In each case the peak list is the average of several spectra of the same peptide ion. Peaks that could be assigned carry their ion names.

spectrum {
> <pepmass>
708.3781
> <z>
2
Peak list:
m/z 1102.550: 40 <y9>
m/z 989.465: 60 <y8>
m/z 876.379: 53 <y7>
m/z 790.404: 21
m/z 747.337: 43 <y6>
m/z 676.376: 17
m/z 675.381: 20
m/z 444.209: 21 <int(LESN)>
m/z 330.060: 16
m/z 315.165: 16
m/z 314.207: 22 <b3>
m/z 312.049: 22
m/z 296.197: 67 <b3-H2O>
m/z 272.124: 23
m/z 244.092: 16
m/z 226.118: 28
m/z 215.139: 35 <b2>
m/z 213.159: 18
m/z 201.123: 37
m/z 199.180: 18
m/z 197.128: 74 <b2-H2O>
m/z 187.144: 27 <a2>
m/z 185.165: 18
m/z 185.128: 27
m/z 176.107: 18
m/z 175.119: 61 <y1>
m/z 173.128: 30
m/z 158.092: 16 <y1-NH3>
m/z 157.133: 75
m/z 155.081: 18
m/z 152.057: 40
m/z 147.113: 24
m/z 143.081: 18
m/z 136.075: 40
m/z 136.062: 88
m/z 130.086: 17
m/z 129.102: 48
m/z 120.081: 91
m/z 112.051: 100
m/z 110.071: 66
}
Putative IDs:
  ITVLLESNEQNR (near certain)
Molecular formula: C59H102N18O22
Theoretical neutral mass: 1414.7416 Da
Backbone bonds with an ion: 6 of 11
Stretches of unproven order: I1-T2, S7-N11

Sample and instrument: Sample from Escherichia coli. Fragmentation was done with HCD.